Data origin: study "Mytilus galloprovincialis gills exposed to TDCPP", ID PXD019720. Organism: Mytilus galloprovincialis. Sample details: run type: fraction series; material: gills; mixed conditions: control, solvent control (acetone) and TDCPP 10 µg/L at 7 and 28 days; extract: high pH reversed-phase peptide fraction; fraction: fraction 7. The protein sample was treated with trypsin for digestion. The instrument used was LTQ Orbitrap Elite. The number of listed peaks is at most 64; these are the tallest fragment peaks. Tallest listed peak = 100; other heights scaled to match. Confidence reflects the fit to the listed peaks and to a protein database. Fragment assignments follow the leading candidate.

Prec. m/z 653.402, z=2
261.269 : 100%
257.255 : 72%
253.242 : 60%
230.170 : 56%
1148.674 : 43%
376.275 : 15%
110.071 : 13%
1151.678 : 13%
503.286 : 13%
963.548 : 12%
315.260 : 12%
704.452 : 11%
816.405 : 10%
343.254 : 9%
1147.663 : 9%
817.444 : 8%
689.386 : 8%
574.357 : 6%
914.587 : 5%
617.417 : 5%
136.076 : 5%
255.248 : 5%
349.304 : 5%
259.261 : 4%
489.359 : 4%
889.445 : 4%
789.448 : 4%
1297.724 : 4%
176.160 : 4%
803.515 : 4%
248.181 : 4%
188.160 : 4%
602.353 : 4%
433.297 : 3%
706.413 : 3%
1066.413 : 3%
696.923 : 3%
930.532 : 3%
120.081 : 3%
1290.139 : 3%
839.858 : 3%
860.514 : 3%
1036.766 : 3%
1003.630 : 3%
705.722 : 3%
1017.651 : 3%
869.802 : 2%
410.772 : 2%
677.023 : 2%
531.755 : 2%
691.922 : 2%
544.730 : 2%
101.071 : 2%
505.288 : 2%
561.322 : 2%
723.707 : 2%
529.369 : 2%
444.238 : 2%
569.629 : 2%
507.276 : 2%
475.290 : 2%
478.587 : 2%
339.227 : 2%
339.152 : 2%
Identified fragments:
376.275,y1 +K[TMT6plex]
489.359,y2 +L
617.417,y3 +Q
704.452,y4 +S
803.515,y5 +V
963.548,y6 +C[Carbamidomethyl]
343.254,b1 +[TMT6plex]-I
503.286,b2 +C[Carbamidomethyl]
602.353,b3 +V
689.386,b4 +S
817.444,b5 +Q
930.532,b6 +L
315.260,a1
475.290,a2
574.357,a3
789.448,a5
101.071,immonium Q
230.170,tag ion
Candidate peptides: {"[TMT6plex]-IC[Carbamidomethyl]VSQLK[TMT6plex]": "99%"}
Calculated monoisotopic mass: 1304.7892 Da; Cleavages seen: 6 of 6; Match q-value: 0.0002; Measured neutral mass: 1304.789 Da; Stretches of unproven order: none